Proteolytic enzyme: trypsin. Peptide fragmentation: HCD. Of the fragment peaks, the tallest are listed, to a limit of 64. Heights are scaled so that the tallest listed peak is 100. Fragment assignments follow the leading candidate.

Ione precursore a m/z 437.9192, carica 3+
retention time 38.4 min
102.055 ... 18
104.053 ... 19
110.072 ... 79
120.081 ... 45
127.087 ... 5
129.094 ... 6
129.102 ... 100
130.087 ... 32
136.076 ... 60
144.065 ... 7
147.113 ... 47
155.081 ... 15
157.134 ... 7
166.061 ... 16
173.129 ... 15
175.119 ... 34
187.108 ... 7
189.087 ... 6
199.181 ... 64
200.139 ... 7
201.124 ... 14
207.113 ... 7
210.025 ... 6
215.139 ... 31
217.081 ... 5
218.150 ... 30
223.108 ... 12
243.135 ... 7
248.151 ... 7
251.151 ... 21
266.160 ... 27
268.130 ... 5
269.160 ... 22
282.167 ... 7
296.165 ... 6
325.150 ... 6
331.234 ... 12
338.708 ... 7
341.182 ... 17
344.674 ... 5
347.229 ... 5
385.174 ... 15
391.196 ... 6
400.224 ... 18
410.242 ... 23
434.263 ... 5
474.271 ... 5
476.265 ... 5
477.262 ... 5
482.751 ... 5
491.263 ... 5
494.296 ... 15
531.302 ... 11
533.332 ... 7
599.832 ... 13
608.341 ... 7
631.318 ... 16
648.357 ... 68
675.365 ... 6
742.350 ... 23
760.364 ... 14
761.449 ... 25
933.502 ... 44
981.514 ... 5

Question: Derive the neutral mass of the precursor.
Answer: M = (m/z − 1.00728) × 3 = 1310.736 Da.

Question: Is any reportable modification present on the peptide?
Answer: No modification to report.

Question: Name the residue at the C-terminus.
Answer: That is lysine (K).

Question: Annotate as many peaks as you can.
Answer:
mz,ion
147.113,y1 +K
218.150,y2 +A
331.234,y3 +I
494.296,y4 +Y
608.341,y5 +N
933.502,y8 +PDL
531.302,y9²⁺ +K
599.832,y10²⁺ +H
400.224,y10³⁺
251.151,b2 +IH
296.165,b5²⁺ +KPD
981.514,b8 +LNY
491.263,b8²⁺
129.102,y1-H2O
130.087,y1-NH3
200.139,y2-H2O
201.124,y2-NH3
482.751,b8-NH3²⁺
341.182,internal KPD
391.196,internal LNY
110.072,immonium H
136.076,immonium Y

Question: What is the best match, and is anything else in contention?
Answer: IHKPDLNYIAK
How sure: 99%
Other candidates: none